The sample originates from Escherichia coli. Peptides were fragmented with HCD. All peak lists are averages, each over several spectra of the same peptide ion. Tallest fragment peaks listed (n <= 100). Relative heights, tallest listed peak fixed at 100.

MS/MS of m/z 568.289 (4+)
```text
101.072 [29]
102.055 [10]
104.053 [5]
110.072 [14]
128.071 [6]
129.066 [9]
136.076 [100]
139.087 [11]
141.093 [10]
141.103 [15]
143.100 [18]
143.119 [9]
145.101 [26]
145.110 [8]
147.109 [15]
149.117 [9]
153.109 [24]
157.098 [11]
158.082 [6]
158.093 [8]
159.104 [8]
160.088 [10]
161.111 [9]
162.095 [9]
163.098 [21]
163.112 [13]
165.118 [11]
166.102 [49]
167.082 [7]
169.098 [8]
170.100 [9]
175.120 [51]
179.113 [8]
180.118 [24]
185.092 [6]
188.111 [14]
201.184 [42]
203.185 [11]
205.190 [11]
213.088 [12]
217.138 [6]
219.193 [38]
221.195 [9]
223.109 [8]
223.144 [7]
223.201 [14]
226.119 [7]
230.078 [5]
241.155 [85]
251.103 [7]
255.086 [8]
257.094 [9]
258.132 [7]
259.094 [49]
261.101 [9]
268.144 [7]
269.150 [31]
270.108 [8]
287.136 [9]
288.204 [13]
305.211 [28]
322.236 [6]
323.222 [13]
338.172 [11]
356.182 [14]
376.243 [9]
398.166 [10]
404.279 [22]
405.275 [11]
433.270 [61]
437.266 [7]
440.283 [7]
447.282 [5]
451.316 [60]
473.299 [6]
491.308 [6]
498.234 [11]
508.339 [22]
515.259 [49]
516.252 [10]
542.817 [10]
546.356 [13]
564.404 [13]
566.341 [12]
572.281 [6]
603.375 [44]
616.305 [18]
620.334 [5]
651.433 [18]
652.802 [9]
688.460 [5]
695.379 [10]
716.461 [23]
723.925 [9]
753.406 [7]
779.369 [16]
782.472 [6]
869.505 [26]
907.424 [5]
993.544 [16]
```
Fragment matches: imm Q 101.072, imm Y 136.076, y1-NH3+ 158.093, y1+ 175.120, y4++ 258.132, int. PN[Deamidated]G 270.108, whole tag 305.211, int. PN[Deamidated]GQ 398.166, a1+ 405.275, b1+ 433.270, y4-NH3+ 498.234, y4+ 515.259, b2+ 546.356, b3+ 603.375, y5+ 616.305, y11++ 652.802, a4+ 688.460, b4+ 716.461, y6+ 779.369, y7+ 907.424
Best hit: [iTRAQ8plex]-QIGIYSPN[Deamidated]GQQYTPQDR
Assignment confidence: secure
Modified residues: an iTRAQ 8-plex tag on the N-terminus and deamidation on N8 | Monoisotopic mass: 2269.1282 Da | Backbone bonds with an ion: 10 of 16 | Order taken from the database: Y5-S6, P7-Q10, P14-D16